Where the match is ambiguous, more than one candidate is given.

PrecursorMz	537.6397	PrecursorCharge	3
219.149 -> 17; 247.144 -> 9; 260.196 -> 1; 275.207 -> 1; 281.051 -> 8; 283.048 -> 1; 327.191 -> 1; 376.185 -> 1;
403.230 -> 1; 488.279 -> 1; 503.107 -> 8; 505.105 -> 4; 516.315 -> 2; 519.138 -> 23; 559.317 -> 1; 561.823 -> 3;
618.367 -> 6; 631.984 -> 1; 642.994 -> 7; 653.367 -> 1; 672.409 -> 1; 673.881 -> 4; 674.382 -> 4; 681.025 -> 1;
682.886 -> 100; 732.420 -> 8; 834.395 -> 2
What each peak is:
* 682.886 = y11²⁺
* 219.149 = a2
* 247.144 = b2
* 732.420 = y12²⁺
* 618.367 = y10²⁺
* 674.382 = y11-H2O²⁺ M+1
* 673.881 = y11-H2O²⁺
* 561.823 = y9²⁺
* 275.207 = y2
* 376.185 = b3
Peptide: FVELTYLEVLEKK (confidence 0.90)
Modified residues: none; Monoisotopic mass: 1609.8967 Da; Matched intensity: 70%; Residues the ladder does not order: T5-E11

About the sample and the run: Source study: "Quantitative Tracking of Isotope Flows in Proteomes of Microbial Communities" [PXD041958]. Experimental condition: organism: acid mine drainage microbial community; material: biofilm; time: time point 0; setting: laboratory bioreactor, 40 °C, aerobic. Proteins were cut into peptides with trypsin. The mass spectrometer used was LTQ Orbitrap Velos, with CID as the fragmentation method.